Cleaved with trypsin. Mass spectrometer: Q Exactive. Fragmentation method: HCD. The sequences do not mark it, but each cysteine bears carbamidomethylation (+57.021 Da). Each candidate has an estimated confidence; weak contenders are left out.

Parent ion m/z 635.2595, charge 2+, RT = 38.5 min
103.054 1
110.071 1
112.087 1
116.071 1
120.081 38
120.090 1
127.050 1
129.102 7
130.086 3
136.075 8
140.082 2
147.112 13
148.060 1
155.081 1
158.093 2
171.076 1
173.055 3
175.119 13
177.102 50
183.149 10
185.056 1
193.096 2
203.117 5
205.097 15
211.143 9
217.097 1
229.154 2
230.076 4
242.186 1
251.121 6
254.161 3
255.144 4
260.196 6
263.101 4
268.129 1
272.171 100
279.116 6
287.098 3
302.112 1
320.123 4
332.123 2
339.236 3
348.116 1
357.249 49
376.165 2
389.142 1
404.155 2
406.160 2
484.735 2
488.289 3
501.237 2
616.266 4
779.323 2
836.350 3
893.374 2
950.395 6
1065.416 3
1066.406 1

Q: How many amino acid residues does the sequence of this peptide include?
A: Residues: 12.

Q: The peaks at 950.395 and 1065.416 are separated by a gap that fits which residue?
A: Between the peaks lies a gap of 115.021, matching aspartate (D), for which the residue mass is 115.027.

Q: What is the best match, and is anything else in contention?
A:
- GFDGGGYDNDPR - 99%

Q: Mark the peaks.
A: y2+ 272.171, a2+ 177.102, imm F 120.081, b2+ 205.097, y1+ 175.119, imm Y 136.075, y9+ 950.395, internal DN 230.076, y5+ 616.266, y2-NH3+ 255.144, b3+ 320.123, internal FD 263.101, y10+ 1065.416, internal DG 173.055, y7+ 836.350, internal DGGG 287.098, y2-H2O+ 254.161, y8+ 893.374, y4+ 501.237, y1-NH3+ 158.093, y6+ 779.323, imm R-NH3 112.087, b3-H2O+ 302.112

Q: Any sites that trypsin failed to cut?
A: No.

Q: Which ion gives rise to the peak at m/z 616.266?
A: What appears at m/z 616.266 is y5+, namely the last 5 residues (DNDPR), charge 1+.

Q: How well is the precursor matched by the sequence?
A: A theoretical m/z of 635.2602 puts the error at -1.1 ppm.

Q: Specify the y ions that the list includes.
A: y1, y2, y4, y5, y6, y7, y8, y9 and y10.